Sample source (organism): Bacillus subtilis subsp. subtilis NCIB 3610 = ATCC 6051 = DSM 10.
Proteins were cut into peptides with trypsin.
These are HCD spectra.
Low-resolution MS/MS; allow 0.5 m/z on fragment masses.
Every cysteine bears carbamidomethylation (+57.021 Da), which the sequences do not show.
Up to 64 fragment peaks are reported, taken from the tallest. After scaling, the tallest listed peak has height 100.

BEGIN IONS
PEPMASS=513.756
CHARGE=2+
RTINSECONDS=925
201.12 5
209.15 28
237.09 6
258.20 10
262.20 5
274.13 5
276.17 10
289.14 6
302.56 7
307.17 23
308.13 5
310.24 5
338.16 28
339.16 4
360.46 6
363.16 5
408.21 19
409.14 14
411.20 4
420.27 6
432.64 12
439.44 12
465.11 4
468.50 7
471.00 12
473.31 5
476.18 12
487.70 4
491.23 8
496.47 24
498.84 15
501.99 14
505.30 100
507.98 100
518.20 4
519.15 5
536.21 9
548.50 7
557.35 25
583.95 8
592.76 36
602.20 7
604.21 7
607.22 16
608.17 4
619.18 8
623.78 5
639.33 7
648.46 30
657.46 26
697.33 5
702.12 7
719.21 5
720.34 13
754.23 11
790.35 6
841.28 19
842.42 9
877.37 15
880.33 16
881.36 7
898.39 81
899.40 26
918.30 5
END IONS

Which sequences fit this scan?
KGSFAQTCK (almost certain, 99%)

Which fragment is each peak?
307.17  y2+
408.21  y3+
536.21  y4+
607.22  y5+
754.23  y6+
841.28  y7+
898.39  y8+
420.27  b4+
491.23  b5+
619.18  b6+
720.34  b7+
880.33  b8+
289.14  y2-H2O+
518.20  y4-H2O+
519.15  y4-NH3+
473.31  b5-H2O+
602.20  b6-NH3+
608.17  y5+ M+1
842.42  y7+ M+1
899.40  y8+ M+1

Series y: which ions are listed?
y2, y3, y4, y5, y6, y7 and y8.

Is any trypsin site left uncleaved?
Yes, 1: after K1.